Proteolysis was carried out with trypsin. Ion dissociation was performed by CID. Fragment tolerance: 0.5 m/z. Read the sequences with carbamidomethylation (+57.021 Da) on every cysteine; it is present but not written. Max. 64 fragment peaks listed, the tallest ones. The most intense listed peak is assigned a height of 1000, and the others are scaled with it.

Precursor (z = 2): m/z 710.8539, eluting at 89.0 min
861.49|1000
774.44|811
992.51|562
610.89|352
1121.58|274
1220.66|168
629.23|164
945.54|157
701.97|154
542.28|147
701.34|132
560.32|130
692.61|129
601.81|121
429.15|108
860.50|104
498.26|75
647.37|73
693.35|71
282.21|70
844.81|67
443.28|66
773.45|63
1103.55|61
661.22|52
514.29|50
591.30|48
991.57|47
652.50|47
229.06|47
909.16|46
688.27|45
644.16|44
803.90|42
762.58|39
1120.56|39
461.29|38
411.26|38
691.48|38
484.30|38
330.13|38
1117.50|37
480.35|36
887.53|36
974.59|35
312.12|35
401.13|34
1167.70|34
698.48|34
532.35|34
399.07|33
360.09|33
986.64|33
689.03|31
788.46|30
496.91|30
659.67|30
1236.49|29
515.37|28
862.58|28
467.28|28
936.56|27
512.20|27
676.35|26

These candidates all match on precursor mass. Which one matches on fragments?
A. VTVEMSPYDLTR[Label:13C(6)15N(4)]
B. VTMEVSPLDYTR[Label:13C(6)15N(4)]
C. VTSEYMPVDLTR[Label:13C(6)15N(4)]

Chosen: A (VTVEMSPYDLTR[Label:13C(6)15N(4)]). Per candidate, the matched b and y ions number 14 for A, 10 for B and 6 for C.

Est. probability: 99%
Peak annotations: 282.21: b3-H2O | 411.26: b4-H2O | 429.15: b4 | 496.91: y8++ | 514.29: y4 | 532.35: a5 | 542.28: b5-H2O | 560.32: b5 | 601.81: y10-H2O++ | 610.89: y10++ | 629.23: b6-H2O | 647.37: b6 | 701.97: p-H2O++ | 774.44: y6 | 861.49: y7 | 862.58: y7 13C | 974.59: y8-H2O | 992.51: y8 | 1103.55: y9-H2O | 1117.50: b10-H2O | 1121.58: y9 | 1220.66: y10 | 1236.49: b11